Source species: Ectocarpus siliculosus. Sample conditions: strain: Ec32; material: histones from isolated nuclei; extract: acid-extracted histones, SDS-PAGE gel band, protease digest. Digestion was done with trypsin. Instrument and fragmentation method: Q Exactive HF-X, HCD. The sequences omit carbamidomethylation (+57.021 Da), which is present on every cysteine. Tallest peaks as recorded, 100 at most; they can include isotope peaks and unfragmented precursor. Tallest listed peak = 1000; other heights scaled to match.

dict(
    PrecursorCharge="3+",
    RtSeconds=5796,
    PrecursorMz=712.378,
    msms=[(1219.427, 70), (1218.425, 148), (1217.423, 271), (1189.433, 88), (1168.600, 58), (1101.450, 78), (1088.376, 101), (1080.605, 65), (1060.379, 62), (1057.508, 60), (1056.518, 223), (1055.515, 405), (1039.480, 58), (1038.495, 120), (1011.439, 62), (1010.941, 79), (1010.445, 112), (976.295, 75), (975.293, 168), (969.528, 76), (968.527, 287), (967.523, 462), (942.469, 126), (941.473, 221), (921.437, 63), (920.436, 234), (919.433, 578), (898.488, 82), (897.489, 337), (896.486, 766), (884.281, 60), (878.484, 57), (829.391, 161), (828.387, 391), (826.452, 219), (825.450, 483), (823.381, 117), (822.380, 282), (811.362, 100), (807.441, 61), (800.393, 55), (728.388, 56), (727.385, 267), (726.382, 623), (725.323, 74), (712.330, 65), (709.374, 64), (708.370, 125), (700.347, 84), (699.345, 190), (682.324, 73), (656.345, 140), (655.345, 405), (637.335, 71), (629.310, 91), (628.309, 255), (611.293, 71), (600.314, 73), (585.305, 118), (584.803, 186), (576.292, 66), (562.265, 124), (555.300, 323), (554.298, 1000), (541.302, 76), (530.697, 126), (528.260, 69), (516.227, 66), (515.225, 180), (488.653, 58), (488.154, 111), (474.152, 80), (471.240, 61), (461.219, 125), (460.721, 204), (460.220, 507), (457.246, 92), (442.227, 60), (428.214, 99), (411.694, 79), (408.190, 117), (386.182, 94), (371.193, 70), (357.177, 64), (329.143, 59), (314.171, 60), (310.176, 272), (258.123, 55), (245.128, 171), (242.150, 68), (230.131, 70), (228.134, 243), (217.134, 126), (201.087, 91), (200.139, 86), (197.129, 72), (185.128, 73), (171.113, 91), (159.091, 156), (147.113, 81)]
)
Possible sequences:
- WAQEIAELNLAAVATPFYK | 99%
Theoretical neutral mass: 2134.1099 Da
Cleavages seen: 17 of 18
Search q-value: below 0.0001
Taxon: Ectocarpus siliculosus
Neutral mass: 2134.112 Da
Residues whose order the peaks leave open: W1-A2
Annotated peaks:
* 554.298 = y4
* 896.486 = y8
* 726.382 = y6
* 825.450 = y7
* 967.523 = y9
* 1055.515 = b9
* 655.345 = y5
* 828.387 = b7
* 897.489 = y8 iso1
* 555.300 = y4 iso1
* 968.527 = y9 iso1
* 310.176 = y2
* 727.385 = y6 iso1
* 628.309 = b5
* 228.134 = internal-LN
* 1056.518 = b9 iso1
* 941.473 = b8
* 826.452 = y7 iso1
* 699.345 = b6
* 515.225 = b4
* 245.128 = internal-PF
* 829.391 = b7 iso1
* 159.091 = immonium W
* 656.345 = y5 iso1
* 217.134 = internal-PF-CO
* 942.469 = b8 iso1
* 708.370 = y6-H2O
* 1038.495 = b9-NH3
* 408.190 = internal-PFY
* 811.362 = b7-NH3
* 428.214 = internal-AELN
* 386.182 = b3
* 457.246 = y3
* 171.113 = internal-AV
* 201.087 = internal-AE
* 629.310 = b5 iso1
* 200.139 = internal-LN-CO
* 700.347 = b6 iso1
* 898.488 = y8 iso2
* 147.113 = y1
* 969.528 = y9 iso2
* 682.324 = b6-NH3
* 185.128 = internal-IA
* 600.314 = a5
* 637.335 = y5-H2O
* 230.131 = a2
* 371.193 = internal-QEI
* 242.150 = internal-AAV
* 516.227 = b4 iso1
* 1080.605 = y10
* 709.374 = y6-H2O iso1
* 357.177 = internal-ELN
* 807.441 = y7-H2O
* 442.227 = internal-AQEI
* 314.171 = internal-EIA
* 329.143 = internal-AQE
* 1168.600 = b10
* 878.484 = y8-H2O
* 728.388 = y6 iso2
* 800.393 = a7
* 258.123 = b2